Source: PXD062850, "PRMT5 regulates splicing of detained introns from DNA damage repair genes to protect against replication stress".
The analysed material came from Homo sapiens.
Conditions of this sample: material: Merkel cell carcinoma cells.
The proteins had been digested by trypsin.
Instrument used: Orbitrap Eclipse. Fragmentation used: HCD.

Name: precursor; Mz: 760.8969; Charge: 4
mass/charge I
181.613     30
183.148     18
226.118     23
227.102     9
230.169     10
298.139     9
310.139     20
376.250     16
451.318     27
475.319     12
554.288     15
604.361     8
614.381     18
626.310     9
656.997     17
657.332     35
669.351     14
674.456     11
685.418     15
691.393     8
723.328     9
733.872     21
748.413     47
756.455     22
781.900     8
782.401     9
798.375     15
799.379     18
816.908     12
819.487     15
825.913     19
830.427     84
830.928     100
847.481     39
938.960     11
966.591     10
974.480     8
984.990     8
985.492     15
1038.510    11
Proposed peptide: [TMTpro]-AVESGVPQPPDPPVQRDEEEEK[TMTpro] (good, 90%)
Modified residues: a TMTpro tag on the N-terminus and a TMTpro tag on K22
Chemical formula: C119[13C]14H212N30[15N]4O46
Calculated mass: 3039.5646 Da
Backbone bonds with an ion: 10 of 21
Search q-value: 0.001
Taxon: Homo sapiens
Fragment assignments: 310.139 = int. PPD, 376.250 = b1, 451.318 = y1, 475.319 = b2, 604.361 = b3, 656.997 = y14+++, 657.332 = y14+++ M+1, 691.393 = b4, 748.413 = b5, 781.900 = y10++, 782.401 = y10++ M+1, 819.487 = a6, 830.427 = y11++, 830.928 = y11++ M+1, 847.481 = b6, 984.990 = y14++, 985.492 = y14++ M+1